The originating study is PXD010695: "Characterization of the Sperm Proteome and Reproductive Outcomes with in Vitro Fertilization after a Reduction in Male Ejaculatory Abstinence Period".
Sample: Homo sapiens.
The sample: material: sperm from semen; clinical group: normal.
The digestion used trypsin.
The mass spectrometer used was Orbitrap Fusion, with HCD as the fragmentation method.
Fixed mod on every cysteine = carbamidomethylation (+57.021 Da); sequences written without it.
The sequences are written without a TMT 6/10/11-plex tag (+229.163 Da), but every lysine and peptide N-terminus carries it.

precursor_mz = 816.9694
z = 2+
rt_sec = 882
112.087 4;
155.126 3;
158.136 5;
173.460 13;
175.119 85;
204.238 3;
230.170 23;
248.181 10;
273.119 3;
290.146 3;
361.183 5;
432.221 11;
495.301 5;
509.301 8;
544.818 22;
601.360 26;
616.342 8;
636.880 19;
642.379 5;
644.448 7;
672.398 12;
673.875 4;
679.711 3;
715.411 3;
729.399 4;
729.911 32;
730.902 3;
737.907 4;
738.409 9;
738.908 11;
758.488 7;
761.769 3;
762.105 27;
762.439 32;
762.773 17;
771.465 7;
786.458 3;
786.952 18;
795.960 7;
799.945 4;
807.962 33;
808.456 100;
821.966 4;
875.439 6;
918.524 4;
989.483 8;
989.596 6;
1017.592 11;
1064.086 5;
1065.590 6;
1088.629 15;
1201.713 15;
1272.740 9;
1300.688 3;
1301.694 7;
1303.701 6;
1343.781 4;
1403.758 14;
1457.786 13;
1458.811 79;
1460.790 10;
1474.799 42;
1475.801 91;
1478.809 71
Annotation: 175.119 (y1 +R), 290.146 (y2 +D), 361.183 (y3 +A), 432.221 (y4 +A), 616.342 (y6 +AI), 715.411 (y7 +V), 875.439 (y8 +C), 989.483 (y9 +N), 673.875 (y10++ +K), 644.448 (b2 +GK), 758.488 (b3 +N), 918.524 (b4 +C), 1017.592 (b5 +V), 509.301 (b5++), 1088.629 (b6 +A), 544.818 (b6++), 1201.713 (b7 +I), 601.360 (b7++), 1272.740 (b8 +A), 636.880 (b8++), 1343.781 (b9 +A), 672.398 (b9++), 1458.811 (b10 +D), 729.911 (b10++), 273.119 (y2-NH3), 989.596 (a5), 807.962 (p-H2O++), 808.456 (p-NH3++), 112.087 (imm(R-NH3)), 230.170 (tag ion)
ID: GKNCVAIAADR
Chance of being right: 0.99
Chemical formula: C63[13C]8H123N19[15N]2O20S
Precursor mass error: +3.6 ppm
Backbone bonds with an ion: 10 of 10
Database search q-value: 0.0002
From protein: Proteasome subunit beta type-3 (PSMB3, P49720)
Residues the ladder does not order: none